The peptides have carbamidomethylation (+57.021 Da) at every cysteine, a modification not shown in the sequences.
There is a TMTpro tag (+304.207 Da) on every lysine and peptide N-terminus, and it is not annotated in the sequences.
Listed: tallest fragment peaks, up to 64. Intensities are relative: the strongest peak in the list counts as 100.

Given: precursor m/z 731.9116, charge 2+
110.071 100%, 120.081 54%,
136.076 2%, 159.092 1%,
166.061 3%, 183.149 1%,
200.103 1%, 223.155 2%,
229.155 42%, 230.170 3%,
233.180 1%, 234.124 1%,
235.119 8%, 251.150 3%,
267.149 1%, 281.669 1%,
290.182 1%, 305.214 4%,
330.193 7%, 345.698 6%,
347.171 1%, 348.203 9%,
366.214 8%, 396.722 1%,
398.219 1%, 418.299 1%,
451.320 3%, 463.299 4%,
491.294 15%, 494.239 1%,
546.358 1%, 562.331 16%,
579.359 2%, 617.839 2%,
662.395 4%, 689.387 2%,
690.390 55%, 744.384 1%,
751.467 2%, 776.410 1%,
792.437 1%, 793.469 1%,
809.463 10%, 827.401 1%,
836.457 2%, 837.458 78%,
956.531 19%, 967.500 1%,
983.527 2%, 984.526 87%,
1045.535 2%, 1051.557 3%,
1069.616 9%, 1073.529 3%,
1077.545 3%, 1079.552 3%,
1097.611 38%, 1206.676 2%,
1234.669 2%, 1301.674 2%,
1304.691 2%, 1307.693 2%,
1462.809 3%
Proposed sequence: WAQFFIHPL (99%)
Mods: only the fixed ones
Theoretical neutral mass: 1461.8093 Da
Bond coverage: 7 of 8
Taxon: Rattus norvegicus
Observed mass: 1461.809 Da
Peptide ends: one end was not made by the enzyme
Stretches of unproven order: P8-L9
Explained peaks: 110.07 imm. H | 120.08 imm. F | 159.09 imm. W | 200.10 internal AQ | 223.16 internal IH-CO | 229.16 y2 | 235.12 internal HP | 251.15 internal IH | 305.21 intact tag | 347.17 internal AQF | 348.20 y3-H2O | 366.21 y3 | 398.22 internal FIH | 463.30 a1 | 491.29 b1 | 494.24 internal AQFF | 562.33 b2 | 617.84 b7++ | 662.40 a3 | 690.39 b3 | 809.46 a4 | 837.46 b4 | 956.53 a5 | 967.50 b5-NH3 | 984.53 b5 | 1069.62 a6 | 1097.61 b6 | 1206.68 a7 | 1234.67 b7 | 1462.81 precursor

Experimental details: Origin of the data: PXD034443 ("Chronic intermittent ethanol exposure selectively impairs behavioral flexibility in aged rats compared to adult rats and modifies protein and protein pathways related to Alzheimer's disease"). Species sampled: Rattus norvegicus. Sample details: material: hippocampus; time: young adult (8 weeks old at start); tmt mix: ethanol gavage and water gavage rats; fraction: 23. Proteins were subjected to digestion with trypsin. The instrument was Q Exactive HF.